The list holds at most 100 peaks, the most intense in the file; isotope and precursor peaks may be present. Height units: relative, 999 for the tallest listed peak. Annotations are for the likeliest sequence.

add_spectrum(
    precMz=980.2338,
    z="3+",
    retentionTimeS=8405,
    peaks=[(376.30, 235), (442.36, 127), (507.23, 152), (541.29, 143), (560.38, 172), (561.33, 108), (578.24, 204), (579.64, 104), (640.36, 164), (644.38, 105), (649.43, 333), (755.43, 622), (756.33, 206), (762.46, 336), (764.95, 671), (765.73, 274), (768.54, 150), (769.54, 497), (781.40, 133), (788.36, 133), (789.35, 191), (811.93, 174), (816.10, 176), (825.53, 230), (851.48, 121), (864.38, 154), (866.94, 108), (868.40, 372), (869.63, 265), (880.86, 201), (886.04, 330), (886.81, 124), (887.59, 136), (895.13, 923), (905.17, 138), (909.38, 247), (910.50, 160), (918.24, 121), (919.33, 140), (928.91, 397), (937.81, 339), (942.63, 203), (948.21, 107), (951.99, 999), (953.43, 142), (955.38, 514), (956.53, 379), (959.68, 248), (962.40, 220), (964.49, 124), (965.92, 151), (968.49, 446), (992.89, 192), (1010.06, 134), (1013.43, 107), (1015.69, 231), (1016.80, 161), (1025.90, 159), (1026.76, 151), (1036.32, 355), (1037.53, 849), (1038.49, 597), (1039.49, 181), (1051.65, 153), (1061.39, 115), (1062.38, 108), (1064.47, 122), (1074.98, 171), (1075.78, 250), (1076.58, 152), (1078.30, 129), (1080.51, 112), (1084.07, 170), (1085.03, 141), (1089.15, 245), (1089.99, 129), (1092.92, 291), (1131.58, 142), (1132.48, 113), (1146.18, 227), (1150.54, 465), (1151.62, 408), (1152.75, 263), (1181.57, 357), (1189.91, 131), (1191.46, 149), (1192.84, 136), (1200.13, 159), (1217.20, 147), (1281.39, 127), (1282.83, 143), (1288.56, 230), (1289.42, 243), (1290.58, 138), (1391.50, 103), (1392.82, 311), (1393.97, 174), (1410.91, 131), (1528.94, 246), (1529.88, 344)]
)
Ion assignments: 376.30 [y1 +K(+229.16)], 507.23 [y2 +M], 578.24 [y3 +A], 649.43 [y4 +A], 762.46 [y5 +I], 909.38 [y6 +F], 1037.53 [y8 +GA], 1150.54 [y9 +I], 1528.94 [y13], 764.95 [y13++], 1036.32 [y19++], 1092.92 [y20++ +I], 442.36 [b2 +(+229.16)-LV], 541.29 [b3 +V], 640.36 [b4 +V], 755.43 [b5 +D], 868.40 [b6 +I], 955.38 [b7 +S], 1410.91 [b12], 895.13 [b16++], 951.99 [b17++ +I], 1015.69 [b19++ +GA], 1089.15 [b20++ +F], 1181.57 [b22++ +IA], 942.63 [b17-H2O++], 756.33 [b5 isotope], 910.50 [y6 isotope], 956.53 [b7 isotope], 1038.49 [y8 isotope]
Putative peptide: (+229.16)-LVVVDISPVGTTPGSHIGAFIAAMK(+229.16)
Estimated probability: 99%
Next best: none found
Chemical formula: C129[13C]8H226N30[15N]2O36S | Monoisotopic mass: 2937.6767 Da | Precursor error: +1.0 ppm | Explained intensity: 45% | Backbone bonds with an ion: 15 of 24 | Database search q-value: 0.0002 | Protein match: sn-1-specific diacylglycerol lipase ABHD11 (Abhd11, Q8K4F5) | Residues whose order the peaks leave open: L1-V2, P8-T12, P13-H16, G18-A19

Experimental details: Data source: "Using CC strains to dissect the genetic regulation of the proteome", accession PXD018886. The origin of the sample is Mus musculus. The sample: material: liver; strain: Collaborative Cross inbred strains (mixed); mixed: 10 Collaborative Cross mice of both sexes plus pooled reference channel. Proteolytic enzyme: trypsin. Data were collected with CID fragmentation on Orbitrap Fusion Lumos. Fragment masses are of low resolution, good to about 0.5 m/z.